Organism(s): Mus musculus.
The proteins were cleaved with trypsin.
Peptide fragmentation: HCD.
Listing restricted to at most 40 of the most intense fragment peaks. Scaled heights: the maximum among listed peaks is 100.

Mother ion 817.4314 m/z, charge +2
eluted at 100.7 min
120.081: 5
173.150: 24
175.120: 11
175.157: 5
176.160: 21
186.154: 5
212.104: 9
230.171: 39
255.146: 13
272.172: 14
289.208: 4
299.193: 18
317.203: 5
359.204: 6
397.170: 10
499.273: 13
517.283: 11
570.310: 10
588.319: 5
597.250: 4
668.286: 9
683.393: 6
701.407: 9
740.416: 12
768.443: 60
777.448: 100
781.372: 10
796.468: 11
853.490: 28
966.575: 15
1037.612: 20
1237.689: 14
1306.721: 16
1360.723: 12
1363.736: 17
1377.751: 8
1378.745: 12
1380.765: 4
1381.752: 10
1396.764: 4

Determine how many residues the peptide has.
14 residues long.

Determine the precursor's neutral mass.
1632.848 Da, the result of (m/z minus 1.00728) times 2.

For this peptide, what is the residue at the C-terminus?
Arginine, i.e. R.

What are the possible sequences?
(+229.16)-S(+79.97)AEALGPGALVSPR
ID confidence: high

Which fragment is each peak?
175.120 = y1, 212.104 = internal-GPG, 230.171 = tag ion, 255.146 = y2-NH3, 272.172 = y2, 359.204 = y3, 397.170 = b1, 499.273 = b3-H3PO4, 570.310 = b4-H3PO4, 597.250 = b3, 668.286 = b4, 683.393 = b5-H3PO4, 740.416 = b6-H3PO4, 768.443 = parent-H3PO4++, 781.372 = b5, 796.468 = y8, 853.490 = y9, 966.575 = y10, 1037.612 = y11, 1237.689 = y13

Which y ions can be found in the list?
y1, y2, y3, y8, y9, y10, y11 and y13.

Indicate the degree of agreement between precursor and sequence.
The m/z should be 817.4292 in theory, so the error is +2.6 ppm.